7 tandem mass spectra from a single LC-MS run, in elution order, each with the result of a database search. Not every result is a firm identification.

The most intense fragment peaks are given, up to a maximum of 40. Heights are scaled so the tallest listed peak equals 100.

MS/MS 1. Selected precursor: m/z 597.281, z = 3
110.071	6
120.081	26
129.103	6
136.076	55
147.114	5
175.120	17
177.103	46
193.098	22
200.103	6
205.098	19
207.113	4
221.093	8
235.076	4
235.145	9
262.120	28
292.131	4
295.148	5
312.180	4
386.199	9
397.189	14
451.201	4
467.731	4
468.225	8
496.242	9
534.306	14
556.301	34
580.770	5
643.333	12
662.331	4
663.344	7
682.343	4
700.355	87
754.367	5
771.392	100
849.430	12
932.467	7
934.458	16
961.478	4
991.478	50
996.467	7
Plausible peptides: unknown

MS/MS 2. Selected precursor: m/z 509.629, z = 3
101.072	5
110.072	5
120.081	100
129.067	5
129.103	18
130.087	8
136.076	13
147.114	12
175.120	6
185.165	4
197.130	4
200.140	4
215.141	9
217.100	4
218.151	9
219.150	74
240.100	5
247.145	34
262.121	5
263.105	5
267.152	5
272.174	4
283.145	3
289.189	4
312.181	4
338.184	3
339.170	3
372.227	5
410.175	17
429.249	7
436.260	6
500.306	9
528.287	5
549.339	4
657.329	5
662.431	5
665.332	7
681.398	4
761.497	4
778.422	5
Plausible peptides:
1. LQEIITFYSGVKK with an M+1 precursor: speculative, 30%
Fragment ions: 147.114 [y(1)]; 681.398 [y(6)]; 129.103 [y(1)-H2O]; 130.087 [y(1)-NH3]; 372.227 [internal SGVK]; 101.072 [Imm-Q]; 120.081 [Imm-F]; 136.076 [Imm-Y]

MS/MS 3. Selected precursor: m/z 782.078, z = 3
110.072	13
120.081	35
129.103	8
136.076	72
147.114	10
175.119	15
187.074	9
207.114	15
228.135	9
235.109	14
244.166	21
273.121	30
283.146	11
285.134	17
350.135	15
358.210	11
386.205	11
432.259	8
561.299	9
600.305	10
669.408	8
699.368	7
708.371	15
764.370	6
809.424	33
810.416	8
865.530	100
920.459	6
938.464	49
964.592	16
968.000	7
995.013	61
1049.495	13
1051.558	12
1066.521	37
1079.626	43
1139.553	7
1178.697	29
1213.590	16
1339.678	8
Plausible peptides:
1. SFLQNTVTLSIGGHNEIEIDR with an M+1 precursor: tentative, 55%
Fragment ions: 175.119 [y(1)]; 1139.553 [y(10)]; 1339.678 [y(12)]; 235.109 [b(2)]; 273.121 [y(2)-NH3]; 386.205 [y(3)-NH3]; 207.114 [a(2)]; 110.072 [Imm-H]; 120.081 [Imm-F]

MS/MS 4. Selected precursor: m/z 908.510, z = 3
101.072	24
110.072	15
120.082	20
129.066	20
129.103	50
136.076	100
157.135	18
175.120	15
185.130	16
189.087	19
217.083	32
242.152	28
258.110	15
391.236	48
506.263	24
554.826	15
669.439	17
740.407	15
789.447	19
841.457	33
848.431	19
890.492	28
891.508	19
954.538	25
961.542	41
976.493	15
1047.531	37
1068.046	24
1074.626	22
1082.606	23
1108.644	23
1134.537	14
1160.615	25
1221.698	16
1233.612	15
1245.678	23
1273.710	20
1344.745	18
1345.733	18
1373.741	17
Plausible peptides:
1. KINISLPDNLIQQYQLTDVLTHR with an M+1 precursor: good, 90%
Fragment ions: 175.120 [y(1)]; 740.407 [y(6)]; 841.457 [y(7)]; 954.538 [y(8)]; 1082.606 [y(9)]; 1245.678 [y(10)]; 1373.741 [y(11)]; 669.439 [b(6)]; 1108.644 [b(10)]; 554.826 [b(10)++]; 1221.698 [b(11)]; 506.263 [internal YQLT]; 101.072 [Imm-Q]; 110.072 [Imm-H]; 136.076 [Imm-Y]

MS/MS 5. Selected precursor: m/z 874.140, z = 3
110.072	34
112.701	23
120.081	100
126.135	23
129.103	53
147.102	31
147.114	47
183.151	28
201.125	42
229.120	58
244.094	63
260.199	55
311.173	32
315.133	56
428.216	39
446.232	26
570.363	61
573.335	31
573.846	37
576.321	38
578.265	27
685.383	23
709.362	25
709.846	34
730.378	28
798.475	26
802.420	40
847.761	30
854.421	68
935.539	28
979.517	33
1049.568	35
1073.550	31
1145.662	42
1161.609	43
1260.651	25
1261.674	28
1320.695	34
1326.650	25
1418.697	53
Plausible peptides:
1. GSNVM(ox)HIVPFVEFPLHLDPNVLK with an M+2 precursor: good, 90%
Fragment ions: 147.114 [y(1)]; 260.199 [y(2)]; 570.363 [y(5)]; 685.383 [y(6)]; 798.475 [y(7)]; 935.539 [y(8)]; 1145.662 [y(10)]; 573.335 [y(10)++]; 854.421 [b(8)]; 1326.650 [b(12)]; 1073.550 [b(19)++]; 129.103 [y(1)-H2O]; 311.173 [internal PNV]; 110.072 [Imm-H]; 120.081 [Imm-F]

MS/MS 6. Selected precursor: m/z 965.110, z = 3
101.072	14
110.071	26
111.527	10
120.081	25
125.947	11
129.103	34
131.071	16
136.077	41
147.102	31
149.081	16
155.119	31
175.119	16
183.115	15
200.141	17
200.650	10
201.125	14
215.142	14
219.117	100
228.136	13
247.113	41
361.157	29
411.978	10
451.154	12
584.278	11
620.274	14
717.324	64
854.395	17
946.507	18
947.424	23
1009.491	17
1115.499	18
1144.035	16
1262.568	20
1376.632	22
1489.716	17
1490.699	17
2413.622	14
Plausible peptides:
1. M(ox)VNLDDTANGQDLLNFFNHPGDWDK with an M+1 precursor: good, 85%
2. M(ox)VNLDDTAN(deam)GQDLLNFFNHPGDWDK: speculative, 5%
Either deamidation, or the instrument picked a heavier isotope.
Fragment ions for the first candidate: 620.274 [y(5)]; 717.324 [y(6)]; 1115.499 [y(9)]; 1262.568 [y(10)]; 247.113 [b(2)]; 361.157 [b(3)]; 129.103 [y(1)-H2O]; 183.115 [b(2)-CH4SO]; 219.117 [a(2)]; 200.141 [internal NL-CO]; 228.136 [internal NL]; 101.072 [Imm-Q]; 110.071 [Imm-H]; 120.081 [Imm-F]

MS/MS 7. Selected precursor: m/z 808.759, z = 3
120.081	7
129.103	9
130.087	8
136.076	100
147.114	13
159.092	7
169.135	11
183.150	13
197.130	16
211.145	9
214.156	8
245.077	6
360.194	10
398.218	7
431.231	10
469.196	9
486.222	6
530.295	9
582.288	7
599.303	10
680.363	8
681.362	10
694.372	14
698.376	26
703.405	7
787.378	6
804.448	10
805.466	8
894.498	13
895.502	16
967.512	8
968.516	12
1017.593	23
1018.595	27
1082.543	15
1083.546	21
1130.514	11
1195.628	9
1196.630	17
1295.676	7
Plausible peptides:
1. ATQSHYVVDEYLPIIGAFFPR with an M+1 precursor: tentative, 60%
2. TLFSESSISLDRNVQTKEEIK: speculative, 10%
The evidence is split between these peptides.
Fragment ions for the first candidate: 694.372 [y(6)]; 1017.593 [y(9)]; 787.378 [b(7)]; 1130.514 [b(10)]; 120.081 [Imm-F]; 136.076 [Imm-Y]; 1018.595 [y(9) 13C]

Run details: In terms of species, the sample is from Saccharomyces cerevisiae. The study screens AMPylated (and phosphorylated) proteins in yeast mitochondria from wild-type cells and cells lacking the SelO-family AMPylase Fmp40. Percoll-purified mitochondria from both strains were analysed label-free, alongside Trx3-myc pull-downs from both backgrounds. A role for Atp16 serine 29 modification in ATP synthase coupling was then tested with point mutants. The sample was digested using trypsin. Fragmentation by HCD.